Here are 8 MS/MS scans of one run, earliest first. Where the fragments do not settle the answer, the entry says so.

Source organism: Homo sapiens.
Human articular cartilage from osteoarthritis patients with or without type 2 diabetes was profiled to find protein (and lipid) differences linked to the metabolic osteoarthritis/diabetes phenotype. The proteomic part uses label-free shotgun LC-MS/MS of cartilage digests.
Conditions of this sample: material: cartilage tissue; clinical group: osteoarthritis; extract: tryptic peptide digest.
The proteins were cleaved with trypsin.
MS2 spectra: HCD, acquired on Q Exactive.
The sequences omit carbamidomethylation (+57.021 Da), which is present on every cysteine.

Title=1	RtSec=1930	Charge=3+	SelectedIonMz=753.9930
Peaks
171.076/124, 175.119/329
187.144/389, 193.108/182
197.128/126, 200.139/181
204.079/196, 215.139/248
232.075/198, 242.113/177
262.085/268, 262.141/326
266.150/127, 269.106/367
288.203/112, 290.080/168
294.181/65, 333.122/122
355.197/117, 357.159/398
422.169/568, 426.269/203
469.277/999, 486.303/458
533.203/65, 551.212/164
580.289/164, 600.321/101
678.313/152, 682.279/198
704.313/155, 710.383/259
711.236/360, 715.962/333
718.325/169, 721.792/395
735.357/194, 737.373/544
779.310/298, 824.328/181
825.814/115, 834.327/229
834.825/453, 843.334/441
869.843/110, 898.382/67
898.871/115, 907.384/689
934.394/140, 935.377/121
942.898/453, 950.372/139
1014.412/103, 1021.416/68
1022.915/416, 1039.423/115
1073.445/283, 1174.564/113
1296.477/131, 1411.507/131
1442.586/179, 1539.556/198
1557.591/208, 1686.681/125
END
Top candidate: ITCAKQDSCRSQLCECDK as its M+1 isotope
Certainty: 0.99
Elemental formula: C86H147N29O34S4
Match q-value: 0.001
Species: Homo sapiens
Neutral mass: 2258.957 Da (M+1 peak)
Residues the ladder does not order: S8-R10, S11-Q12, D17-K18
Marked peaks: 262.141 (y2 +DK); 422.169 (y3 +C); 551.212 (y4 +E); 711.236 (y5 +C); 824.328 (y6 +L); 1039.423 (y8 +SQ); 1442.586 (y11 +SCR); 721.792 (y11++); 1557.591 (y12 +D); 779.310 (y12++); 843.334 (y13++ +Q); 907.384 (y14++ +K); 942.898 (y15++ +A); 1022.915 (y16++ +C); 682.279 (y16+++); 1073.445 (y17++ +T); 715.962 (y17+++); 215.139 (b2 +IT); 718.325 (b12++); 533.203 (y4-H2O); 1021.416 (y8-H2O); 834.327 (y13-H2O++); 834.825 (y13-NH3++); 898.382 (y14-H2O++); 898.871 (y14-NH3++); 1014.412 (y16-NH3++); 197.128 (b2-H2O); 357.159 (b3-H2O); 187.144 (a2); 200.139 (internal AK); 204.079 (internal CA-CO); 232.075 (internal CA); 262.085 (internal TC); 290.080 (internal CE); 333.122 (internal TCA)

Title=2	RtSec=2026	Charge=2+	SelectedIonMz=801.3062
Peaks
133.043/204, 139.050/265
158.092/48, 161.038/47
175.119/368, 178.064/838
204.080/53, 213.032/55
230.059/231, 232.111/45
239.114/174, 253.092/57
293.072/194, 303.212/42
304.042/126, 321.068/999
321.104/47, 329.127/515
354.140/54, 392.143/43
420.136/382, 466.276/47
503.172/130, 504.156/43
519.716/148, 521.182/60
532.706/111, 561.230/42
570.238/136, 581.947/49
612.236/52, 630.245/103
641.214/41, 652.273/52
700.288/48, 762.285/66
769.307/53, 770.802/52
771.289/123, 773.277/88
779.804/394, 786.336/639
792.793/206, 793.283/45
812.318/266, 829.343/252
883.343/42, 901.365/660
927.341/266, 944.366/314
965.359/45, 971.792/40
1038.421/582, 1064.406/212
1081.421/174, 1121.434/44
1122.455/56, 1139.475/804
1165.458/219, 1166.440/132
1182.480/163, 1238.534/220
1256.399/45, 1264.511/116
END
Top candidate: CCVTHDCCYK(carb)R
Certainty: 0.25
Also possible: other 0.75
Neutral mass: 1600.598 Da
Marked peaks: 175.119 (y1 +R); 829.343 (y5); 944.366 (y6 +D); 1081.421 (y7 +H); 1182.480 (y8 +T); 321.068 (b2 +CC); 420.136 (b3 +V); 521.182 (b4 +T); 773.277 (b6 +HD); 1256.399 (b9 +CCY); 158.092 (y1-NH3); 812.318 (y5-NH3); 927.341 (y6-NH3); 1064.406 (y7-NH3); 532.706 (y7-NH3++); 1165.458 (y8-NH3); 1264.511 (y9-NH3); 503.172 (b4-H2O); 133.043 (a1); 293.072 (a2); 392.143 (a3); 792.793 (precursor-NH3++); 354.140 (internal THD)

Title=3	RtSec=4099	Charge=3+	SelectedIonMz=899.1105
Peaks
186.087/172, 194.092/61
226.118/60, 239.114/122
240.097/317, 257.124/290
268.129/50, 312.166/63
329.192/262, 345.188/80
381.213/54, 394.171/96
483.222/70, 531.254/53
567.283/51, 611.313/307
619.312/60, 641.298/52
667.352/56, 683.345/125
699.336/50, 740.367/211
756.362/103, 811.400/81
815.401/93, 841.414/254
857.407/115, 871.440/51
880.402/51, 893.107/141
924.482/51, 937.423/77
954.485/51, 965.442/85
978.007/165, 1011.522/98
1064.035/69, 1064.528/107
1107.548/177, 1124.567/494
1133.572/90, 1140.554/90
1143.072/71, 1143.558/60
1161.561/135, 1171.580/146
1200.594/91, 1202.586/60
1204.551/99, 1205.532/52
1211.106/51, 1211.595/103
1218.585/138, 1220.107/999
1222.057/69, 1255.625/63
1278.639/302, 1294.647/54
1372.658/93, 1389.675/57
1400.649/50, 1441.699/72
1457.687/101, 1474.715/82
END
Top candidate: no confident match
Neutral mass: 2694.310 Da

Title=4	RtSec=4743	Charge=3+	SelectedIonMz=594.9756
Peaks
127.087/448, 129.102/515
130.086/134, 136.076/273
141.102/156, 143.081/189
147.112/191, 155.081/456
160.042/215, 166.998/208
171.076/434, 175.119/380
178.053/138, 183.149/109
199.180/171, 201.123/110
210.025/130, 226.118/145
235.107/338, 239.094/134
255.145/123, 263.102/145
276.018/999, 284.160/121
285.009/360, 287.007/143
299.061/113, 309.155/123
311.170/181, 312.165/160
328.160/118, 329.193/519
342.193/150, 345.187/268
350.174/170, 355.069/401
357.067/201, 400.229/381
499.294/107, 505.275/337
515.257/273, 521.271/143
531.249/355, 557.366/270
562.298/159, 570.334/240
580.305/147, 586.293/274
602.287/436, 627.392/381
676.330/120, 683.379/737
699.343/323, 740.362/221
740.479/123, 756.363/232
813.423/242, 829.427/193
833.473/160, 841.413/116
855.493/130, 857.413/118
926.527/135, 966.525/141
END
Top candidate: GPPGPVGPPGLTGPAGEP(ox)GR
Certainty: 0.70
Also possible: GPPGPVGPPGLTGP(ox)AGEPGR 0.05; other 0.25
The doubt is over which residue is modified.
Neutral mass: 1781.905 Da
Marked peaks (first sequence): 175.119 (y1 +R); 345.187 (y3 +P(ox)G); 531.249 (y5 +GE); 602.287 (y6 +A); 699.343 (y7 +P); 350.174 (y7++); 756.363 (y8 +G); 857.413 (y9 +T); 155.081 (b2 +GP); 309.155 (b4 +PG); 505.275 (b6 +PV); 562.298 (b7 +G); 813.423 (b10 +PPG); 328.160 (y3-NH3); 127.087 (a2); 226.118 (internal GPA); 311.170 (internal GPVG)

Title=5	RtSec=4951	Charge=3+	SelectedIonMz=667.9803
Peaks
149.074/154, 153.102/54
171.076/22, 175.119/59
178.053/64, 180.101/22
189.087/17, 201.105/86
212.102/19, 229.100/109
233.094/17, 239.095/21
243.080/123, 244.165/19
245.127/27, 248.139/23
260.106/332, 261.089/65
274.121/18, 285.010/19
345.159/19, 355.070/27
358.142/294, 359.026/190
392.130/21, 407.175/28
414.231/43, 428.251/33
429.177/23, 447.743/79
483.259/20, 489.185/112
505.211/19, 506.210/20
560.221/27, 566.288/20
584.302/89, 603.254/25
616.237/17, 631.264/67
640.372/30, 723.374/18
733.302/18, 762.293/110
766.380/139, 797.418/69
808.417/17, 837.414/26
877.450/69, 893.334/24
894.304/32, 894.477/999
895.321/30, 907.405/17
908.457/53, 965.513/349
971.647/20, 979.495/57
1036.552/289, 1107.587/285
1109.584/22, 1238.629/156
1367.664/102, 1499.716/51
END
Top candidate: MQFPMEMAAAPGRP(ox)GPP(ox)GK
Certainty: 0.70
Also possible: other 0.30
Neutral mass: 2000.919 Da
Marked peaks: 414.231 (y4); 584.302 (y6 +P(ox)G); 797.418 (y8 +GR); 894.477 (y9 +P); 447.743 (y9++); 965.513 (y10 +A); 483.259 (y10++); 1036.552 (y11 +A); 1107.587 (y12 +A); 1238.629 (y13 +M); 1367.664 (y14 +E); 260.106 (b2 +MQ); 407.175 (b3 +F); 723.374 (y7-NH3); 877.450 (y9-NH3); 243.080 (b2-NH3); 171.076 (internal P(ox)G); 201.105 (internal PM-CO); 229.100 (internal PM); 233.094 (internal ME-CO); 245.127 (internal FP); 261.089 (internal ME); 274.121 (internal MAA); 345.159 (internal MAAA); 358.142 (internal PME); 392.130 (internal MEM); 489.185 (internal PMEM); 505.211 (internal FPME); 560.221 (internal PMEMA)

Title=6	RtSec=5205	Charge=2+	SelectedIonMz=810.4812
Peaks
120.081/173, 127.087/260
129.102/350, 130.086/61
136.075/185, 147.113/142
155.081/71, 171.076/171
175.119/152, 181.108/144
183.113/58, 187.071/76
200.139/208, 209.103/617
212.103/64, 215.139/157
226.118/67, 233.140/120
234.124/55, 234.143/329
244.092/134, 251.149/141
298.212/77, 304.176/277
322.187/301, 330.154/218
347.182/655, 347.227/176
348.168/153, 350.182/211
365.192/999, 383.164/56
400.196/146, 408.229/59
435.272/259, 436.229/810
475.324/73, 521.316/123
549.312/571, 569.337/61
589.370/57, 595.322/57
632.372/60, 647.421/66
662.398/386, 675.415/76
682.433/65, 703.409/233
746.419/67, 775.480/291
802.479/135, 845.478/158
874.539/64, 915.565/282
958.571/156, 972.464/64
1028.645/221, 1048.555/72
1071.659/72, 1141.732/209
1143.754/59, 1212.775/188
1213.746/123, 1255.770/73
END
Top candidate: NLHALILVNNK(carb)ISK
Certainty: 0.85
Also possible: other 0.15
Elemental formula: C72H126N22O20
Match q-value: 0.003
Species: Homo sapiens
Neutral mass: 1618.948 Da
Residues the ladder does not order: N1-H3, N10-K11
Marked peaks: 147.113 (y1 +K); 234.143 (y2 +S); 347.227 (y3 +I); 632.372 (y5 +NK(carb)); 746.419 (y6 +N); 845.478 (y7 +V); 958.571 (y8 +L); 1071.659 (y9 +I); 1255.770 (y11 +AL); 365.192 (b3 +NLH); 436.229 (b4 +A); 549.312 (b5 +L); 662.398 (b6 +I); 775.480 (b7 +L); 874.539 (b8 +V); 129.102 (y1-H2O); 130.086 (y1-NH3); 347.182 (b3-H2O); 348.168 (b3-NH3); 200.139 (a2); 521.316 (a5); 181.108 (internal HA-CO); 209.103 (internal HA); 251.149 (internal LH); 298.212 (internal ALI); 322.187 (internal LHA); 400.196 (internal NNK(carb)); 435.272 (internal LHAL)

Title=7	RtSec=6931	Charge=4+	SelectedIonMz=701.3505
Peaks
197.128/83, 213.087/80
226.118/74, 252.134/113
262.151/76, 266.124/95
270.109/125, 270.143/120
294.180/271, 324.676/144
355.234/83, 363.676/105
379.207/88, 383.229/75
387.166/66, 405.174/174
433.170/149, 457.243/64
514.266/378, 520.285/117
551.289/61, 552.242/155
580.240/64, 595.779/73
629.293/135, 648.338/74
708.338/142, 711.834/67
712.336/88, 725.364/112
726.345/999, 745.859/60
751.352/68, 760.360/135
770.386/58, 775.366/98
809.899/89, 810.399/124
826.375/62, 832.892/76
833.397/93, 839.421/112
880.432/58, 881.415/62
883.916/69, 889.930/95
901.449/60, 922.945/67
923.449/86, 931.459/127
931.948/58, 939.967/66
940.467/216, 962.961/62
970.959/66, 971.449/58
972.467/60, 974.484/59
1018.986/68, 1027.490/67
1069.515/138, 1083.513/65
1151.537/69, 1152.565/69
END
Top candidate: AGLPGSDGAPGPPGTSLMLPFRFGSGGGDK as its M+2 isotope
Certainty: 0.50
Also possible: other 0.50
Neutral mass: 2801.373 Da (M+2 peak)
Marked peaks: 1027.490 (y10); 726.345 (b9); 880.432 (b11 +PG); 708.338 (b9-H2O)

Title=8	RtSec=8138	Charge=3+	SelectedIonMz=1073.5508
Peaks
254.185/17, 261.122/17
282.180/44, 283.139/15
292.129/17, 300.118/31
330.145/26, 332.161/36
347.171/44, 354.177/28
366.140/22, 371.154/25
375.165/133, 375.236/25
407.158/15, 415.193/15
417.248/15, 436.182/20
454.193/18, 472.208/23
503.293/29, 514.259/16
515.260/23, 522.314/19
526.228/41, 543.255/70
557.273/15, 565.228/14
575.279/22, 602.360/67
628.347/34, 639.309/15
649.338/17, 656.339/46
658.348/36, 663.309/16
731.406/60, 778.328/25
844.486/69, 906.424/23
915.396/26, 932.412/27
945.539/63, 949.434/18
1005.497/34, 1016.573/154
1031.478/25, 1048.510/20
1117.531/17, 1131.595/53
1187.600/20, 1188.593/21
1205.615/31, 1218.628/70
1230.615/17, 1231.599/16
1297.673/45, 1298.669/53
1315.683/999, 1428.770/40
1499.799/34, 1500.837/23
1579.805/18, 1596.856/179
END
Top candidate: none found
Neutral mass: 3217.631 Da